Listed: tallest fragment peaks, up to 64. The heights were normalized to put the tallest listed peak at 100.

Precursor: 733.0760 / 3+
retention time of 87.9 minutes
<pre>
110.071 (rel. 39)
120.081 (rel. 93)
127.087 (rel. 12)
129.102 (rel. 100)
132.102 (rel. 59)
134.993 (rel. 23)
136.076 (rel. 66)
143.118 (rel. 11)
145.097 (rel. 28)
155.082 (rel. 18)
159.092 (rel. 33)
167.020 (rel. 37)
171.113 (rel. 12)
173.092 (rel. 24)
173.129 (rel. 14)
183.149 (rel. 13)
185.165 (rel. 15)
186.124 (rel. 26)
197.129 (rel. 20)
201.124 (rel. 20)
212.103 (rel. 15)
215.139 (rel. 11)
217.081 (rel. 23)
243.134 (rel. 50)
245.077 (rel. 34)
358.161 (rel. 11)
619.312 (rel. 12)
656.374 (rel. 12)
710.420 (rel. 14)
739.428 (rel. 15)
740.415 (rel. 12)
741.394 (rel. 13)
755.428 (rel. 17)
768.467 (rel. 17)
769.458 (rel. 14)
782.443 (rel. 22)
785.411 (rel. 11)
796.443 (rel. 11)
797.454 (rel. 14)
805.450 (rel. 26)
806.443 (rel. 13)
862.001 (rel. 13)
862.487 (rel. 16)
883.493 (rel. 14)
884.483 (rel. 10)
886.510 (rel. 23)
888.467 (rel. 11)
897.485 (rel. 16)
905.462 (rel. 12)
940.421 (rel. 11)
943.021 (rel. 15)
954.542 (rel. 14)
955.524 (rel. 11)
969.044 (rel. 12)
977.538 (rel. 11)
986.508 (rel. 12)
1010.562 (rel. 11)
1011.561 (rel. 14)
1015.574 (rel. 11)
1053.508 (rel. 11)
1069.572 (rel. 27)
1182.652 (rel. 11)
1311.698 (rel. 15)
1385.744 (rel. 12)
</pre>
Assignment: ATGPSIKIWDLEGKIIVDEL (prob. 0.99)
Molecular formula: C101H165N23O31 | Calculated monoisotopic mass: 2196.2042 Da | Matched intensity: 29% | Protein: Small ribosomal subunit protein RACK1 (RACK1, P63244) | Taxon: Homo sapiens | Measured neutral mass: 2196.206 Da | Order not shown by the fragments: A1-T2, G3-I8, G13-I15, V17-D18
Labelled peaks: 132.102: y1, 1015.574: y9, 173.092: b2, 768.467: b8, 954.542: b9, 1069.572: b10, 1182.652: b11, 1311.698: b12, 805.450: b15++, 862.001: b16++, 969.044: b18++, 243.134: y2-H2O, 358.161: y3-H2O, 155.082: b2-H2O, 212.103: b3-H2O, 796.443: b15-H2O++, 145.097: a2, 159.092: immonium W

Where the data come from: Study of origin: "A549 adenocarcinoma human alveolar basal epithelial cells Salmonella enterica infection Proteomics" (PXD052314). The study covers Escherichia coli and Homo sapiens. The study asks whether proteasome-derived peptides act as antimicrobial defense peptides and how proteasome composition changes during bacterial infection. A549 lung epithelial cells were infected with Salmonella enterica for 1 or 4 hours in triplicate and analysed by whole-cell shotgun proteomics, peptidomics of proteasome-derived peptides (MAPP) and proteasome pull-down proteomics. The sample: strain: A549; material: cells. No protease step here; the peptides were measured undigested. Instrument = Orbitrap Exploris 480; fragmentation = HCD.